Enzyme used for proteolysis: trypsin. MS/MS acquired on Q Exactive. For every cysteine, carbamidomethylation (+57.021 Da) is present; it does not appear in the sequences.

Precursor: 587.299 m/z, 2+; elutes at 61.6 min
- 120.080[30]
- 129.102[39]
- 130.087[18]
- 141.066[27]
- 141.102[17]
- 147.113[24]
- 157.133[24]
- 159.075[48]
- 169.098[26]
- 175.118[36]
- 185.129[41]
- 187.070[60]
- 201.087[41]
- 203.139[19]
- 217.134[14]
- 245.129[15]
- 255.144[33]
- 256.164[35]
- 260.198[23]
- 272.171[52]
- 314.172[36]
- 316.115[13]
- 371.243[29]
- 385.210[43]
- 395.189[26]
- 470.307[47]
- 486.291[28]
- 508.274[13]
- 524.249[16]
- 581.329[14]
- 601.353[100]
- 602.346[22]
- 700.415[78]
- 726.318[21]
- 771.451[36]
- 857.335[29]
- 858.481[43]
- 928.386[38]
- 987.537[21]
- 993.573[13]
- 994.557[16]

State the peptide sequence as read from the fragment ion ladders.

Precursor m/z = 587.299, charge = 2+, neutral mass = 1172.583 Da.

y ladder, read from the C-terminal end, beginning with water plus a proton (19.018):
y1 175.118: +156.100 = R
y2 272.171: +97.053 = P
y3 371.243: +99.072 = V
y4 470.307: +99.064 = V
y5 601.353: +131.046 = M
y6 700.415: +99.062 = V
y7 771.451: +71.036 = A
y8 858.481: +87.030 = S
y9 987.537: +129.056 = E
Delta (MH+ - last y): 186.05 = a gap that could be A + D, or E + G

b ions in order from the N-terminus, measured from a proton (1.007):
b 187.070: +186.063 = a gap that could be W, or A + D, or E + G
b 316.115: +129.045 = E

Reading, N- to C-terminus: (186.063 Da)ESAVMVVPR (unresolved stretches are given as masses).

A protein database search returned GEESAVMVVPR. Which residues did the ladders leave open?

186.063 Da is GE, whose residues add up to 186.064.
The peptide's calculated mass is 1172.586 Da.

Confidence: almost certain, 99%
What each peak is: a2 at 159.075, y1 at 175.118, b2 at 187.070, y2-NH3 at 255.144, y2 at 272.171, b3 at 316.115, y3 at 371.243, y4 at 470.307, y5 at 601.353, y6 at 700.415, y7 at 771.451, y8 at 858.481, y9 at 987.537